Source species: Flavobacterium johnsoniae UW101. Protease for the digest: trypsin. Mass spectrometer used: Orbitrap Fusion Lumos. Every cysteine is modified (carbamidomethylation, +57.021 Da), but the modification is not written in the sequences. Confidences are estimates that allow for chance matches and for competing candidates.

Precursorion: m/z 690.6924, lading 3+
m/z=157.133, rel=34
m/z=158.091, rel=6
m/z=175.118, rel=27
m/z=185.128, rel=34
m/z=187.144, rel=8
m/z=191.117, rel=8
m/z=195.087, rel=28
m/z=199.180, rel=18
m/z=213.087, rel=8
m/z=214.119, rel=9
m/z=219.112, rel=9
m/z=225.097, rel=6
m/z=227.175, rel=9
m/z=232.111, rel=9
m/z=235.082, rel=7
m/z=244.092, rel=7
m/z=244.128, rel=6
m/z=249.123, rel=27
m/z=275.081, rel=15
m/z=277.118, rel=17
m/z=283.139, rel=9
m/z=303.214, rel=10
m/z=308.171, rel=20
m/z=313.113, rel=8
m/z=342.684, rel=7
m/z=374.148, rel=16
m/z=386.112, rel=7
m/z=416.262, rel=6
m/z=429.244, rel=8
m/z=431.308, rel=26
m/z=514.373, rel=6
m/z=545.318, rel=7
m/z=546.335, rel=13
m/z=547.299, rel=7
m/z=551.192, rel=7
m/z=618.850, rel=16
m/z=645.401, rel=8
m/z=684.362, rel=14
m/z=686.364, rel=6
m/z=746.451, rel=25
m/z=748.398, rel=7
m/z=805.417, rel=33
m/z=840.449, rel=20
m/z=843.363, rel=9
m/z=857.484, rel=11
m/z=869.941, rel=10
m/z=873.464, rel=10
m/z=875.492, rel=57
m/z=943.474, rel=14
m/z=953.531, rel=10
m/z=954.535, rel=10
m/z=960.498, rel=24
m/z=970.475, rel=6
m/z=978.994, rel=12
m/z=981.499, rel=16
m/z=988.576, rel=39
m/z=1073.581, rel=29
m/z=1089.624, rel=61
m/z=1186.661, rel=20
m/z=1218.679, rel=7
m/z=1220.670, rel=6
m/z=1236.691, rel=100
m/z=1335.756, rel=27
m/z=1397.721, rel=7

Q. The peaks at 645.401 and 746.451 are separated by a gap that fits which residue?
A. Subtraction gives 101.050, which matches the residue mass of threonine (T) (101.048).

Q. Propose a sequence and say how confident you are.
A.
1) IAFENCVFTIETVDKKR (99%)

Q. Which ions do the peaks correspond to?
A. a2 = 157.133 | y1-NH3 = 158.091 | y1 = 175.118 | b2 = 185.128 | internal AF-CO = 191.117 | internal AF = 219.112 | internal EN = 244.092 | internal DK = 244.128 | internal FT = 249.123 | internal NC = 275.081 | internal FE = 277.118 | y2 = 303.214 | internal NCV = 374.148 | y7-H2O++ = 429.244 | y3 = 431.308 | y9++ = 545.318 | y4 = 546.335 | internal FENC = 551.192 | y10++ = 618.850 | y5 = 645.401 | y6 = 746.451 | y12++ = 748.398 | y13++ = 805.417 | y7-H2O = 857.484 | y14++ = 869.941 | y7 = 875.492 | y15++ = 943.474 | y16-NH3++ = 970.475 | y16++ = 978.994 | y8 = 988.576 | y9 = 1089.624 | y10-H2O = 1218.679 | y10 = 1236.691 | y11 = 1335.756
Likely also present: ILADEKTDEVLGVHMIGAR, 3+, precursor 689.70. Ions: b2 = 227.175 | y4 = 416.262 | y5 = 547.299 | y6 = 684.362 | y8 = 840.449 | y9 = 953.531 | y13 = 1397.721